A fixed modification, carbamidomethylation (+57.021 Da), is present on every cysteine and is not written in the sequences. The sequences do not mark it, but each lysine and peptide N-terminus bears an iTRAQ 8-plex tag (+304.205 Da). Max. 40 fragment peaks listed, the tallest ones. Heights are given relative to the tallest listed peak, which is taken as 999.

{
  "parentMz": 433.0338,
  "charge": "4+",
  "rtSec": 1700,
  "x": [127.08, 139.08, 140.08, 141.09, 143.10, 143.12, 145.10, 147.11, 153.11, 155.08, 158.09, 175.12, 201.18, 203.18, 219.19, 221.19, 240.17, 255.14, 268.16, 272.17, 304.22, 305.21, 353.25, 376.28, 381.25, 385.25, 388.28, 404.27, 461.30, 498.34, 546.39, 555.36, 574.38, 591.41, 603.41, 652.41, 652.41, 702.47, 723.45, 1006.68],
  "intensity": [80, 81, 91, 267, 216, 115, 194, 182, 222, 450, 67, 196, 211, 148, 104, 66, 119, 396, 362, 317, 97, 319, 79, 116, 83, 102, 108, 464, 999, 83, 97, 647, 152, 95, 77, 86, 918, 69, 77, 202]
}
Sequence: VGLKAPGIIPR
Confidence in the match: near certain, 99%
Runners-up: none
Formula: C66[13C]14H141N21[15N]2O18 | Monoisotopic mass: 1728.1235 Da | Error: -10.1 ppm | Share of listed intensity explained: 66% | Order not shown by the fragments: none
Peak labels: 461.30 b2; 652.41 y6; 555.36 y5; 404.27 b1; 155.08 internal-PG; 255.14 y2-NH3; 268.16 internal-PGI; 272.17 y2; 1006.68 b4; 175.12 y1; 574.38 b3; 376.28 a1; 385.25 y3; 546.39 a3; 498.34 y4; 127.08 internal-PG-CO; 723.45 y7; 603.41 internal-GLK; 158.09 y1-NH3

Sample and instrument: The sample derives from Mus musculus. Protease: trypsin. Tandem mass spectra were obtained on TripleTOF 5600.